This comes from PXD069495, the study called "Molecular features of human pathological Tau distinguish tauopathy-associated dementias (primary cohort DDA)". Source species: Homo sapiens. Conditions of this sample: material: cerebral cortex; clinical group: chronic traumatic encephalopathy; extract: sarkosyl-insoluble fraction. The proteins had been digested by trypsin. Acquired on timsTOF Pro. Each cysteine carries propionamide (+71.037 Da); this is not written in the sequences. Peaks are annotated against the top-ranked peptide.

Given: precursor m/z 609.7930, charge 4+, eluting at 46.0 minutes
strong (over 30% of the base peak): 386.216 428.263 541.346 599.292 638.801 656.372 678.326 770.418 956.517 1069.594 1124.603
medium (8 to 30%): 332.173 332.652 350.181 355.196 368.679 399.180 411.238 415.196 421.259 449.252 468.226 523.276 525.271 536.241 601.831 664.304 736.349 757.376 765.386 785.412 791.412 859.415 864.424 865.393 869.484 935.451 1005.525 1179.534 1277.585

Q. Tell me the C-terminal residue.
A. Arginine (R)

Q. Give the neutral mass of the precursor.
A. The expression (m/z − 1.00728) × 4 evaluates to 2435.143 Da.

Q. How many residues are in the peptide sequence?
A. Number of residues: 20.

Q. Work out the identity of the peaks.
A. 332.65 (b5 2+), 386.22 (y3), 399.18 (b3), 468.23 (b8 2+), 523.28 (y4), 536.24 (b4), 638.80 (y10 2+), 664.30 (b5), 757.38 (y6), 864.42 (b7), 935.45 (b8), 1179.53 (y9)

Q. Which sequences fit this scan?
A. HNFHQLSAPQPCFTFSHPNR
Confidence in the match: 99%

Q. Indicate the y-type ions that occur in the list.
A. y3, y4, y6, y9 and y10.

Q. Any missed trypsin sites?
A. No.